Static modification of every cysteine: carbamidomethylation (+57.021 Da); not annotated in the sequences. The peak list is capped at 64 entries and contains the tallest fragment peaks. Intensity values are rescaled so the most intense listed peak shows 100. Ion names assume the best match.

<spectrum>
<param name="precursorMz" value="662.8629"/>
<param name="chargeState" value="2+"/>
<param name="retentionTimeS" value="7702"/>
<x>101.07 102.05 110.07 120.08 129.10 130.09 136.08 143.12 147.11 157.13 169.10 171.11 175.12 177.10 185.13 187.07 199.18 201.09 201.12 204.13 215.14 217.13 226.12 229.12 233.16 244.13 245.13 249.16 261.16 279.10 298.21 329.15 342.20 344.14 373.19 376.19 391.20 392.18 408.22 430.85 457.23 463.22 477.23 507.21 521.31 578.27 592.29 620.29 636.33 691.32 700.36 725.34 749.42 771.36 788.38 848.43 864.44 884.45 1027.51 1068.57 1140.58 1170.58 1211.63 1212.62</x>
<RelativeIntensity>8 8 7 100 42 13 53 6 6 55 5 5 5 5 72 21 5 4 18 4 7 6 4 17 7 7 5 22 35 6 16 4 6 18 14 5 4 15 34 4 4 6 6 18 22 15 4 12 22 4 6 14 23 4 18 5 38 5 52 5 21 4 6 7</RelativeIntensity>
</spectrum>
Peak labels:
* 147.11 = y1
* 261.16 = y2
* 408.22 = y3
* 521.31 = y4
* 636.33 = y5
* 749.42 = y6
* 864.44 = y7
* 1027.51 = y8
* 1140.58 = y9
* 1211.63 = y10
* 185.13 = b2
* 298.21 = b3
* 129.10 = y1-H2O
* 130.09 = y1-NH3
* 244.13 = y2-NH3
* 391.20 = y3-NH3
* 157.13 = a2
* 201.12 = int. DI-CO
* 229.12 = int. DI
* 279.10 = int. YD
* 342.20 = int. IDL
* 344.14 = int. DID
* 392.18 = int. IYD
* 457.23 = int. DIDL
* 463.22 = int. AIYD
* 507.21 = int. YDID
* 120.08 = Imm-F
* 136.08 = Imm-Y
Potential peptides:
- LAIYDIDLFNK	99%
Modified residues: none | Share of listed intensity explained: 73% | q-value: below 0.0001 | Taxon: Mytilus edulis | Neutral mass: 1323.711 Da

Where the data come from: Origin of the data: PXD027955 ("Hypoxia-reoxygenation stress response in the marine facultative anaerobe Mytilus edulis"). Sample source (organism): Mytilus edulis. Experimental condition: material: digestive gland mitochondria; extract: phosphoprotein enrichment; treatment: normoxic control. The proteins had been digested by trypsin. MS/MS acquired on Q Exactive.